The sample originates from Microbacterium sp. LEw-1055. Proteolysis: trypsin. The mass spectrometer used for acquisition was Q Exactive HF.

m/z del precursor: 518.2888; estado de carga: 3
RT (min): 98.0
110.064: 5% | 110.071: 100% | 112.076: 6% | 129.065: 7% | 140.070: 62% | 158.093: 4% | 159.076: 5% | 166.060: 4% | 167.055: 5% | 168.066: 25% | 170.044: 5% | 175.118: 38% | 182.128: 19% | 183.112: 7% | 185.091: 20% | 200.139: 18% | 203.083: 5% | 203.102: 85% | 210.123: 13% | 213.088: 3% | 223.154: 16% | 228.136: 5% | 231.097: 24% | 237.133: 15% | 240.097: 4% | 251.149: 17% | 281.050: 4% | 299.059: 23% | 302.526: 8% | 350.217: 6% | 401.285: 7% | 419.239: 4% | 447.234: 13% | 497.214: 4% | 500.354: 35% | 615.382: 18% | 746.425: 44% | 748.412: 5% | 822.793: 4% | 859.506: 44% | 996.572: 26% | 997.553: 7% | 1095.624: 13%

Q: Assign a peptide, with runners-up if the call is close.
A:
#1 TEQVVHLMDVLLR: confident, 99%

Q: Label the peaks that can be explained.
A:
mz,ion
110.071,Imm-H
158.093,y1-NH3
175.118,y1
200.139,internal-QV-CO
203.102,a2
213.088,b2-H2O
223.154,internal-HL-CO
228.136,internal-QV
231.097,b2
237.133,internal-VH
251.149,internal-HL
350.217,internal-VHL
401.285,y3
497.214,internal-HLMD
500.354,y4
615.382,y5
746.425,y6
859.506,y7
996.572,y8
1095.624,y9